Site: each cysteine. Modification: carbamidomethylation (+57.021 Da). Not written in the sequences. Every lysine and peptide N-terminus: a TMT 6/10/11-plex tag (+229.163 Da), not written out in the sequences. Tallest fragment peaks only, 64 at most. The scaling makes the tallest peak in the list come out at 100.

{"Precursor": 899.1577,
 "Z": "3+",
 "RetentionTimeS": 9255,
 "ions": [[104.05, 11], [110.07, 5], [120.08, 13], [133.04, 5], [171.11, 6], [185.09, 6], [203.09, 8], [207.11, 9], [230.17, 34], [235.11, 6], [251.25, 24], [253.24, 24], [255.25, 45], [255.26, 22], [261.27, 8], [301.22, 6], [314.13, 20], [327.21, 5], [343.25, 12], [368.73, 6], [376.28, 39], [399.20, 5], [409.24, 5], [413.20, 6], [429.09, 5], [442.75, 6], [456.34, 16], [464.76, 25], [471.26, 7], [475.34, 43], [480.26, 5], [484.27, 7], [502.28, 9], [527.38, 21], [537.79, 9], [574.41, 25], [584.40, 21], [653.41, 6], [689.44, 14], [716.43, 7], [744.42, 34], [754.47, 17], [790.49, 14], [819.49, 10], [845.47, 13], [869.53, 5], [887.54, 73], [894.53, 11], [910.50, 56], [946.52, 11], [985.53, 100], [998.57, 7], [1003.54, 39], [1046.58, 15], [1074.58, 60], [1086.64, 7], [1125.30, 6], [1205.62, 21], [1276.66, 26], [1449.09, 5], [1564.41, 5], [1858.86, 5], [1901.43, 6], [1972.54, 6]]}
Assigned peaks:
376.28  y1 +K
475.34  y2 +V
574.41  y3 +V
689.44  y4 +D
790.49  y5 +T
887.54  y6 +P
1086.64  y8 +AQ
343.25  b1 +I
456.34  b2 +L
527.38  b3 +A
584.40  b4 +G
744.42  b5 +C
845.47  b6 +T
946.52  b7 +T
1003.54  b8 +G
1074.58  b9 +A
1205.62  b10 +M
1276.66  b11 +A
869.53  y6-H2O
998.57  y7-NH3
985.53  b8-H2O
716.43  a5
1046.58  a9
171.11  internal AV
203.09  internal AM
207.11  internal SF-CO
235.11  internal SF
314.13  internal PTD
413.20  internal PTDV
104.05  imm(M)
120.08  imm(F)
133.04  imm(C(cam))
230.17  intact tag
Interpretation: ILAGCTTGAMAVSFAQPTDVVK
Chance of being right: 99%
PTMs: only the fixed ones; Molecular formula: C113[13C]8H201N27[15N]2O35S2; Monoisotopic mass: 2694.4490 Da; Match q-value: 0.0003; Organism: Cyprinodon variegatus; Precursor neutral mass: 2694.451 Da; Order not fixed by the main ion series: V12-F14, A15-Q16

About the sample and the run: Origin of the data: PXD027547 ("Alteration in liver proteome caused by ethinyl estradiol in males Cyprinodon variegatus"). Sampled organism(s): Cyprinodon variegatus. Sample details: run type: fraction series; material: liver; sex: male; TMT mix: 5 ethinyl estradiol 100 ng/L pools and 5 solvent control (DMSO) pools; time: 7 days exposure. Digestion was done with trypsin. Measurements were performed with LTQ Orbitrap Elite as the instrument.